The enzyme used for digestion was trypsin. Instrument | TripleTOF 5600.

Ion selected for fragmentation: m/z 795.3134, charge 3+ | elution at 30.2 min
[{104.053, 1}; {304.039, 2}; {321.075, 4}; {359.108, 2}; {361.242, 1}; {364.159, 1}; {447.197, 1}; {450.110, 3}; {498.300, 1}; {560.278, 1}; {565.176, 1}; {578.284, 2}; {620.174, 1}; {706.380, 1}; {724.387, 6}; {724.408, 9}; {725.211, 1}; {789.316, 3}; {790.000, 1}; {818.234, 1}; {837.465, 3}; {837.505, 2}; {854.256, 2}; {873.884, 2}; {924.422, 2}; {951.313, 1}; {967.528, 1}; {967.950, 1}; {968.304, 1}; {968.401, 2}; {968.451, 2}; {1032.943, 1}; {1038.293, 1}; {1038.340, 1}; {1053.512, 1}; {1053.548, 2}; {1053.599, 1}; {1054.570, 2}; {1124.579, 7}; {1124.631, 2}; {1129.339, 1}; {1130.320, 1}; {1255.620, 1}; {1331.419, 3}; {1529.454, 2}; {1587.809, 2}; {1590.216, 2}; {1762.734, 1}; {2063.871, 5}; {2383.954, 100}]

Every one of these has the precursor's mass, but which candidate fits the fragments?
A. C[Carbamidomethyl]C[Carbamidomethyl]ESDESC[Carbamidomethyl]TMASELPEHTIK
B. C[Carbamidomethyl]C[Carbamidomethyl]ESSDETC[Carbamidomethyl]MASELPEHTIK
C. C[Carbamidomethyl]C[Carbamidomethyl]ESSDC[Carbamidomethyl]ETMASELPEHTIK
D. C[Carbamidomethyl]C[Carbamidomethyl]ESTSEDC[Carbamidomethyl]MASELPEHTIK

Best fit: D
How many b and y ions match? 12 for A, 12 for B, 12 for C and 15 for D.

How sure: 99%
Annotated peaks:
361.242 y3
498.300 y4
724.408 y6
837.465 y7
1053.548 y9
1124.579 y10
1255.620 y11
873.884 y15^2
924.422 y16^2
2063.871 y18
321.075 b2
450.110 b3
725.211 b6
854.256 b7
1129.339 b9
1331.419 b11
706.380 y6-18
620.174 b5-18
1529.454 b13-18
789.316 p-18^3
364.159 PEH internal
104.053 imm. M